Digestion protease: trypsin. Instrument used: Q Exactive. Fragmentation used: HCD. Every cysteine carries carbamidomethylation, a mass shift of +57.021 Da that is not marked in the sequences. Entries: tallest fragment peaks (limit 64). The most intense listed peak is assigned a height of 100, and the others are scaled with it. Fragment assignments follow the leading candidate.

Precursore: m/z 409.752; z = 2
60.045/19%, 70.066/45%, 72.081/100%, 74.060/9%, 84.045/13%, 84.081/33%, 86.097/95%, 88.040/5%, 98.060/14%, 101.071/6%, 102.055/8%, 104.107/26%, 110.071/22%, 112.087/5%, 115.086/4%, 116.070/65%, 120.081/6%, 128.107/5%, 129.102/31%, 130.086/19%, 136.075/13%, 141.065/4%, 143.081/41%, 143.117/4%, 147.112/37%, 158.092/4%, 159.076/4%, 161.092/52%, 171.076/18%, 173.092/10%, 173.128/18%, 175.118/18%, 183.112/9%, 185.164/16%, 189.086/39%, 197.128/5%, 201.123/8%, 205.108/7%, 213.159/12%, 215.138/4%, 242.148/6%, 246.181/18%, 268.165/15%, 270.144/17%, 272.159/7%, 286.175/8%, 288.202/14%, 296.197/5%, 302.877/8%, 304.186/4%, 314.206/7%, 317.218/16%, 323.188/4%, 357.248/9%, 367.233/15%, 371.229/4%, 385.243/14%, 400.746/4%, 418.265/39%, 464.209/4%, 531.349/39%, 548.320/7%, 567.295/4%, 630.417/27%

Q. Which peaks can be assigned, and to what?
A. {"y1 +K": 147.112, "y2 +V": 246.181, "y3 +A": 317.218, "y4 +T": 418.265, "y5 +I": 531.349, "y6 +V": 630.417, "b2 +ST": 189.086, "y1-H2O": 129.102, "y1-NH3": 130.086, "y4-NH3 2+": 201.123, "b2-H2O": 171.076, "b3-H2O": 270.144, "a1": 60.045, "a2": 161.092, "precursor-H2O 2+": 400.746, "internal TA": 173.092, "internal VI-CO": 185.164, "internal IT-H2O": 197.128, "internal VI": 213.159, "internal IT": 215.138, "internal ITA-H2O": 268.165, "internal TAV": 272.159, "internal ITA": 286.175, "internal TVI-H2O": 296.197, "internal TVI": 314.206, "internal VITA": 385.243, "imm(V)": 72.081, "imm(T)": 74.060, "imm(K-NH3)": 84.081, "imm(L/I)": 86.097}

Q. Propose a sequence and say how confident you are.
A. STVITAVK
Match probability: 99%

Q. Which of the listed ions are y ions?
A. y1, y2, y3, y4, y5 and y6.

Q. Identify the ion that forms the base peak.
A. The identity of the m/z 72.081 peak is imm(V): the immonium ion of valine.

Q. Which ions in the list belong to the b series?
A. b2.

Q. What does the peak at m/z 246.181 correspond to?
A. m/z 246.181 is labelled y2, which refers to the last 2 residues (VK), charge 1+.